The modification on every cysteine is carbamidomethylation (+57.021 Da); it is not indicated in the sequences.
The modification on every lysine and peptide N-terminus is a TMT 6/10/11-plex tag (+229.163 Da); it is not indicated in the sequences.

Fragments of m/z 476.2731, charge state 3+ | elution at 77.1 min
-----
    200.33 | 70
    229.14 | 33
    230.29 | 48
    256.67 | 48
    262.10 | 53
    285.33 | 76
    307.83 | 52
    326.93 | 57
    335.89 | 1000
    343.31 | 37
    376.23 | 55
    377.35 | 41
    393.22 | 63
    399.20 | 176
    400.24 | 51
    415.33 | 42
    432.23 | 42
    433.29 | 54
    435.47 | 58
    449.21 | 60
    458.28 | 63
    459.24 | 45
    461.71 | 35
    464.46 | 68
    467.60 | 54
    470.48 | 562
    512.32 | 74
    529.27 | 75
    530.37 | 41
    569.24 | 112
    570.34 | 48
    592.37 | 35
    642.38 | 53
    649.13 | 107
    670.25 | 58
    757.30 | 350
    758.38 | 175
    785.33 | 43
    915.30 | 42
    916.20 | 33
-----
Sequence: IWIDTGIHSR, firm
PTMs: only the fixed ones
Formula: C62[13C]4H104N17[15N]O17
Theoretical neutral mass: 1425.7931 Da
Error: +3.0 ppm
Share of listed intensity explained: 73%
Cleavages seen: 8 of 9
Precursor neutral mass: 1425.797 Da
Order taken from the database: S9-R10
Fragment ions: 262.10 is y(2); 285.33 is y(5)(2+); 335.89 is y(6)(2+); 343.31 is b(1); 393.22 is y(7)(2+); 399.20 is y(3); 400.24 is y(3) 13C; 458.28 is b(6)(2+); 470.48 is precursor-H2O(3+); 512.32 is y(4); 529.27 is b(2); 569.24 is y(5); 570.34 is y(5) 13C; 642.38 is b(3); 670.25 is y(6); 757.30 is b(4); 758.38 is b(4) 13C; 785.33 is y(7)

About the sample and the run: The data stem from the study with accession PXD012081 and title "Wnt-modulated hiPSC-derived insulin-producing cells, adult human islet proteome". The sample was taken from Homo sapiens. Sample conditions: run type: fraction series; material: hiPSC-derived pancreatic endocrine cells and adult pancreatic islets (mixed in TMT pool); extract: basic pH reversed-phase peptide fraction. Digestion was done with trypsin. Precursors were fragmented using CID; instrument: Orbitrap Fusion. Fragments were measured at unit resolution, so match them within 0.5 m/z.